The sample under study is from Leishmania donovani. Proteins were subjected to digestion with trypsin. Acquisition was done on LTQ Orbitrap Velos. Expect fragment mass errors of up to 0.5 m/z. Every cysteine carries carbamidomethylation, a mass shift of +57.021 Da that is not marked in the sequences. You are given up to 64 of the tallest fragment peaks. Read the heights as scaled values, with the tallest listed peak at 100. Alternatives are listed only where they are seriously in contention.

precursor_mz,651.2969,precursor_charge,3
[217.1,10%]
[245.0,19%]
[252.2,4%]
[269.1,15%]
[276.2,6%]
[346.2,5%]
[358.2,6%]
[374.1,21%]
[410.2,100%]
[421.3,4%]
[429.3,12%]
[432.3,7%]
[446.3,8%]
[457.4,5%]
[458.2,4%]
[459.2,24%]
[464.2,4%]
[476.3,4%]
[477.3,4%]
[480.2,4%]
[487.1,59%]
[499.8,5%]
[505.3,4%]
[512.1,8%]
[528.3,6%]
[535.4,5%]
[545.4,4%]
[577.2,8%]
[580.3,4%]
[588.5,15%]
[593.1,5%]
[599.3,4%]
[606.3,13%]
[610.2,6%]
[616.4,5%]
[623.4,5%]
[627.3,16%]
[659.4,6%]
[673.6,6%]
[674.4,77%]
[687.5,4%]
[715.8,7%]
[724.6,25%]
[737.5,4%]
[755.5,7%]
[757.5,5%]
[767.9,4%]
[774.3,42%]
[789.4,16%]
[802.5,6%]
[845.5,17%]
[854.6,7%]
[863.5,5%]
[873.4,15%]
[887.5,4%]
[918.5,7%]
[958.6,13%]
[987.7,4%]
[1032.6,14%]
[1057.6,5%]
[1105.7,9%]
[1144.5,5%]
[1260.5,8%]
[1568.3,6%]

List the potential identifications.
EDFLFMHNEDPMAVEK
Reliability: very strong, 99%

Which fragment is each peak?
217.1: a2+
245.0: b2+
276.2: y2+
358.2: y3-NH3+
374.1: b3-H2O+
429.3: y4-NH3+
446.3: y4+
487.1: b4-H2O+
505.3: b4+
577.2: y5+
674.4: y6+
724.6: y12++
789.4: y7+
845.5: y14-H2O++
854.6: y14++
918.5: y8+
1032.6: y9+
1260.5: b10-H2O+

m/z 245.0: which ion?
It is b2+ at m/z 245.0: the first 2 residues (ED), charge 1+.